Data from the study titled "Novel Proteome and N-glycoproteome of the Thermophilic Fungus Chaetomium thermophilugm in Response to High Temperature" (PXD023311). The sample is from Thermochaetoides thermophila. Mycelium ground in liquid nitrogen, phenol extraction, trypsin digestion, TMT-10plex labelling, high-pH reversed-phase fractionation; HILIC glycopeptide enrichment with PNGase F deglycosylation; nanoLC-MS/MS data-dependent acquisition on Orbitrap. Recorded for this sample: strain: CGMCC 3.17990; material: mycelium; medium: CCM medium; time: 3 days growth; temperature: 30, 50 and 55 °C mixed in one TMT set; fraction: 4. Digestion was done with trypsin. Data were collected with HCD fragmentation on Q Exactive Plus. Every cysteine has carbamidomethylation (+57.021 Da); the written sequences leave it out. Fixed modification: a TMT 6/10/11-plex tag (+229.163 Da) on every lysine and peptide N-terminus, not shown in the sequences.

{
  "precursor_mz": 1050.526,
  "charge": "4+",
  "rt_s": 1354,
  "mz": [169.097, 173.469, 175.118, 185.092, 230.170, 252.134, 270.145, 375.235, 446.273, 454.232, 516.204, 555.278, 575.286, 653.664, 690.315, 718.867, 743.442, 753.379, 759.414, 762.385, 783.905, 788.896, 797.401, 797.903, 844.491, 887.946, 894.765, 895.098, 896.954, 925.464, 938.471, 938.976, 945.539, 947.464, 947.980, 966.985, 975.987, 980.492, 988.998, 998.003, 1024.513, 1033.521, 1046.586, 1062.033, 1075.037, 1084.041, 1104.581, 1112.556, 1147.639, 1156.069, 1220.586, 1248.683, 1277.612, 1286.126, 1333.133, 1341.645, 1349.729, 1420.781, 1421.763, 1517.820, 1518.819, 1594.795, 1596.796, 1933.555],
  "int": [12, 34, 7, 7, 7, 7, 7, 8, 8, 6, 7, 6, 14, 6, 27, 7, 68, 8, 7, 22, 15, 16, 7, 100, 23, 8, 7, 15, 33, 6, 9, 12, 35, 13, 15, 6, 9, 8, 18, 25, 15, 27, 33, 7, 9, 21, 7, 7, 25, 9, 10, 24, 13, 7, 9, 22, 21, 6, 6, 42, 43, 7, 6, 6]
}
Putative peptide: TEDDGKGSTSSAPTTTATGSENQPATTTTTTPSLASLR (prob. 0.99)
Modified residues: only the fixed ones | Molecular formula: C166[13C]8H290N46[15N]2O71 | Intensity explained: 80% | Bond coverage: 24 of 37 | Taxon: Chaetomium thermophilum | Precursor neutral mass: 4198.075 Da | Residues the ladder does not order: T1-D3, G5-S10, P13-T14, P24-A25, P32-L34, S36-L37
Peak annotations:
169.097 int AP
175.118 y1
185.092 int PS
230.170 cleaved tag
252.134 int APT-H2O
270.145 int APT
375.235 y3
446.273 y4
575.286 b3
690.315 b4
718.867 b10^2
743.442 y7
753.379 b11-H2O^2
759.414 y15^2
762.385 b11^2
788.896 b12-H2O^2
797.903 b12^2
844.491 y8
887.946 b14-H2O^2
896.954 b14^2
938.471 b15-H2O^2
938.976 b15-H2O^2+i
945.539 y9
988.998 b16-H2O^2
998.003 b16^2
1024.513 b17-H2O^2
1033.521 b17^2
1046.586 y10
1075.037 b18-H2O^2
1084.041 b18^2
1112.556 b19^2
1147.639 y11
1156.069 b20^2
1220.586 b21^2
1248.683 y12
1277.612 b22^2
1333.133 b23-NH3^2
1341.645 b23^2
1349.729 y13
1517.820 y15
1518.819 y15+i
1594.795 b12